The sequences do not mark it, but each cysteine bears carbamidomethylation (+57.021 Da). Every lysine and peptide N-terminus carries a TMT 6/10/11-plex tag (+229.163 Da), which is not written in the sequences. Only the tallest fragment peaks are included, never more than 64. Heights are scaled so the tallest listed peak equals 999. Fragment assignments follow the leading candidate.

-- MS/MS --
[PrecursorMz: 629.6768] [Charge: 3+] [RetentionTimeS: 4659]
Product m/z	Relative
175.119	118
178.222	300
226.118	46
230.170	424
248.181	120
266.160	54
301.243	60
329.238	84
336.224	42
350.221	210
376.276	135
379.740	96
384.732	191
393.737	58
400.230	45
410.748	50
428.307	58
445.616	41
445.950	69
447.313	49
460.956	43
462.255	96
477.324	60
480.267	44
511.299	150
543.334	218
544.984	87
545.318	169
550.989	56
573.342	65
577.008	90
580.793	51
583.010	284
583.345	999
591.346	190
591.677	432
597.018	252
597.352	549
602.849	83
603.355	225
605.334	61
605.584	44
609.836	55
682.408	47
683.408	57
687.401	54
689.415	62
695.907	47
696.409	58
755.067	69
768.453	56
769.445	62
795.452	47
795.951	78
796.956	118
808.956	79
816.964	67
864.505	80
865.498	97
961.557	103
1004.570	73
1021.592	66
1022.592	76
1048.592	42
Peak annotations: 175.119 -> y(1), 400.230 -> y(3), 1021.592 -> y(9), 511.299 -> y(9)++, 329.238 -> b(1), 428.307 -> b(2), 543.334 -> b(3), 350.221 -> b(4)++, 1004.570 -> y(9)-NH3, 682.408 -> b(4)-NH3, 768.453 -> b(5)-H3PO4, 384.732 -> b(5)-H3PO4++, 301.243 -> a(1), 597.018 -> precursor-H3PO4+++, 230.170 -> cleaved tag, 1022.592 -> y(9) isotope
Best candidate: VVDRS(ph)PPASLRPQR 0.99
Modified residues: phosphorylation on S5; Calculated mass: 1886.0090 Da; Error: -0.2 ppm; Bonds covered: 7 of 13; Protein: Tyrosyl-DNA phosphodiesterase 1 (Tdp1, Q8BJ37); Residues: 128-141; Precursor neutral mass: 1886.009 Da

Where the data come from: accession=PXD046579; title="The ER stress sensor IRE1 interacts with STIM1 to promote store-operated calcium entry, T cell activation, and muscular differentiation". The material is from Mus musculus. Conditions of this sample: strain: mouse embryonic fibroblasts; material: cells; medium: 25 mM glucose medium; extract: Fe-NTA phosphopeptide enrichment; mixed genotypes: IRE1 knockout and IRE1 knockout with IRE1-HA re-expression. Proteins were digested with trypsin. Acquisition: HCD on Orbitrap Fusion Lumos.